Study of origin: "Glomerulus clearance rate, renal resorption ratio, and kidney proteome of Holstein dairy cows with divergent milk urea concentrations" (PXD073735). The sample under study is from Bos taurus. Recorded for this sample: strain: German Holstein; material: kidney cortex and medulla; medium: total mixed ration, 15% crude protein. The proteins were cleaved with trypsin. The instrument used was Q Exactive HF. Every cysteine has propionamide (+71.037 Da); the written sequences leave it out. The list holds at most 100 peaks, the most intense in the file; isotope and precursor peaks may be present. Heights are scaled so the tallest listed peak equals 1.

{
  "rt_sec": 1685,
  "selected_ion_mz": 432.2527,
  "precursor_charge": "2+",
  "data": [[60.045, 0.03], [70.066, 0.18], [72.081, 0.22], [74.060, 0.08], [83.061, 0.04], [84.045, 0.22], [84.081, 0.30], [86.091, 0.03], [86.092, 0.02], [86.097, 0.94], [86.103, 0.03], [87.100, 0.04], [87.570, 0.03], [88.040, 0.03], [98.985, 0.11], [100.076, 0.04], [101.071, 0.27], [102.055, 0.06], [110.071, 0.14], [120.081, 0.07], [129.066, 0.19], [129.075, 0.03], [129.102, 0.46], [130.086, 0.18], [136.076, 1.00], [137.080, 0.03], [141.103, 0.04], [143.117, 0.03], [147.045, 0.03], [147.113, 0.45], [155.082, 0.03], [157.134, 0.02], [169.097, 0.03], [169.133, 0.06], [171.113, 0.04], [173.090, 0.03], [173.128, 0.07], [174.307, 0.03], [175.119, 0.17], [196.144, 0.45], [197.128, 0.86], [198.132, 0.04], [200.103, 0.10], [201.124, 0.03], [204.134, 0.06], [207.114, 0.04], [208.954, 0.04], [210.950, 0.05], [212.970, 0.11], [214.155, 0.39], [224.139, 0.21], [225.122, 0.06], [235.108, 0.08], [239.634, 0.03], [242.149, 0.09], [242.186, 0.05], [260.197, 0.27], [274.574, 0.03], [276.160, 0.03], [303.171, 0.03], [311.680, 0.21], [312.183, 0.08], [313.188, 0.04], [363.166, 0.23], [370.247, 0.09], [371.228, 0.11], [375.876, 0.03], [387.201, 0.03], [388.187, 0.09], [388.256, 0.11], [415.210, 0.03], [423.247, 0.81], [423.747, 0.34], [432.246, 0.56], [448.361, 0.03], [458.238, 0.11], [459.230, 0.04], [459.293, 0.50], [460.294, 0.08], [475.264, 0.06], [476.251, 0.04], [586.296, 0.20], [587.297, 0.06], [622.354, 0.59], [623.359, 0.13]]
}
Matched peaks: y1 +K = 147.113, y2 +L = 260.197, y3 +Q = 388.256, y4 +A = 459.293, y5 +Y = 622.354, y5++ = 311.680, b2 +QI = 242.149, b4 +YA = 476.251, y1-H2O = 129.102, y1-NH3 = 130.086, y2-H2O = 242.186, y3-H2O = 370.247, y3-NH3 = 371.228, y5-NH3++ = 303.171, b2-H2O = 224.139, b2-NH3 = 225.122, b3-H2O = 387.201, b3-NH3 = 388.187, b4-H2O = 458.238, b5-H2O = 586.296, a1 = 101.071, a2 = 214.155, prec-H2O++ = 423.247, internal AQ = 200.103, internal YA-CO = 207.114, internal YA = 235.108, internal AQL = 313.188, internal YAQ = 363.166, imm. Q-NH3 = 84.045, imm. K-NH3 = 84.081, imm. L/I = 86.097, imm. Y = 136.076, imm. L/I M+1 = 87.100, imm. Y M+1 = 137.080, y5++ M+1 = 312.183, prec-H2O++ M+1 = 423.747, y4 M+1 = 460.294, b5-H2O M+1 = 587.297, y5 M+1 = 623.359
First choice: QIYAQLK
Posterior probability: 99%
Other contenders: n/a
Mods: none; Chemical formula: C40H66N10O11; Calculated monoisotopic mass: 862.4913 Da; Mass error: -0.5 ppm; Explained intensity: 68%; From protein: 3-hydroxyisobutyryl-CoA hydrolase, mitochondrial (HIBCH, Q2HJ73); Neutral mass: 862.491 Da